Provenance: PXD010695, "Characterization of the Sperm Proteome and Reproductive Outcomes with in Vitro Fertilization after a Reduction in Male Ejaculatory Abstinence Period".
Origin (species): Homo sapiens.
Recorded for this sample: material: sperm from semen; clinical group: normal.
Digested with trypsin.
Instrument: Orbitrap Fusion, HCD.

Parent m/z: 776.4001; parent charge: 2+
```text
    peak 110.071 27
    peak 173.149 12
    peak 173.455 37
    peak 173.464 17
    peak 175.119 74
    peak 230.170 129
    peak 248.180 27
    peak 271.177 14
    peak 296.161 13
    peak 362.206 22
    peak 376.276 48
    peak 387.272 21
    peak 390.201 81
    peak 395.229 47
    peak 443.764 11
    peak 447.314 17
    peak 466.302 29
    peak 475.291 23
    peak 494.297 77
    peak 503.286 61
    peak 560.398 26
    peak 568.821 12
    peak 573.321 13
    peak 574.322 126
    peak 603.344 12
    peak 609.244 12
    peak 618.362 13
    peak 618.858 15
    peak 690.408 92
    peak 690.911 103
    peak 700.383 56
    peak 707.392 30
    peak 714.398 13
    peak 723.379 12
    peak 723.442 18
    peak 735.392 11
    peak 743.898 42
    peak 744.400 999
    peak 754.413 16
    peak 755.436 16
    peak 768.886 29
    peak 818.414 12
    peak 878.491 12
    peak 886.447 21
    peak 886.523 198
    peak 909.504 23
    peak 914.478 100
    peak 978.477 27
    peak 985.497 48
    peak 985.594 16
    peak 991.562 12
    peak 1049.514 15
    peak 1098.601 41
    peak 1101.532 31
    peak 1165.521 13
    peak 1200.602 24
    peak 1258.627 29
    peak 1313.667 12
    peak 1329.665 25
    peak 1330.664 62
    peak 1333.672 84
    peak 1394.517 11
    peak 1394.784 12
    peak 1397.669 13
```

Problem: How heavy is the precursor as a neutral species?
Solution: Computed: 1550.786 Da. Method: (m/z − 1.00728) × 2.

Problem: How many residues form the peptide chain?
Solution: 11 residues.

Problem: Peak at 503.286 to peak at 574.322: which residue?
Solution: Subtraction gives 71.036, which matches the residue mass of alanine (A) (71.037).

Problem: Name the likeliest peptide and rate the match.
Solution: (tmt)-C(cam)LAPM(ox)MSEVIR
Posterior probability: 90%
Alternative assignments: (tmt)-C(cam)LAPMM(ox)SEVIR, 5%

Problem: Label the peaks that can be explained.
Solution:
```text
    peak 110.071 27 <?>
    peak 173.149 12 <?>
    peak 173.455 37 <?>
    peak 173.464 17 <?>
    peak 175.119 74 <y1>
    peak 230.170 129 <cleaved tag>
    peak 248.180 27 <?>
    peak 271.177 14 <y2-NH3>
    peak 296.161 13 <?>
    peak 362.206 22 <a1>
    peak 376.276 48 <?>
    peak 387.272 21 <y3>
    peak 390.201 81 <b1>
    peak 395.229 47 <?>
    peak 443.764 11 <?>
    peak 447.314 17 <?>
    peak 466.302 29 <?>
    peak 475.291 23 <a2>
    peak 494.297 77 <?>
    peak 503.286 61 <b2>
    peak 560.398 26 <?>
    peak 568.821 12 <?>
    peak 573.321 13 <?>
    peak 574.322 126 <b3>
    peak 603.344 12 <y5>
    peak 609.244 12 <?>
    peak 618.362 13 <?>
    peak 618.858 15 <?>
    peak 690.408 92 <?>
    peak 690.911 103 <?>
    peak 700.383 56 <?>
    peak 707.392 30 <?>
    peak 714.398 13 <?>
    peak 723.379 12 <?>
    peak 723.442 18 <?>
    peak 735.392 11 <?>
    peak 743.898 42 <?>
    peak 744.400 999 <precursor-CH4SO^2>
    peak 754.413 16 <b5-CH4SO>
    peak 755.436 16 <?>
    peak 768.886 29 <?>
    peak 818.414 12 <b5>
    peak 878.491 12 <?>
    peak 886.447 21 <?>
    peak 886.523 198 <?>
    peak 909.504 23 <?>
    peak 914.478 100 <y8-CH4SO>
    peak 978.477 27 <y8>
    peak 985.497 48 <?>
    peak 985.594 16 <?>
    peak 991.562 12 <?>
    peak 1049.514 15 <y9>
    peak 1098.601 41 <y10-CH4SO>
    peak 1101.532 31 <b8-CH4SO>
    peak 1165.521 13 <b8>
    peak 1200.602 24 <b9-CH4SO>
    peak 1258.627 29 <?>
    peak 1313.667 12 <?>
    peak 1329.665 25 <?>
    peak 1330.664 62 <?>
    peak 1333.672 84 <?>
    peak 1394.517 11 <?>
    peak 1394.784 12 <?>
    peak 1397.669 13 <?>
```

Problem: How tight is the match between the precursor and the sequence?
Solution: With a calculated m/z of 776.3984, the error comes to +2.2 ppm.

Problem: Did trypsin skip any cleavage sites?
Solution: No missed sites.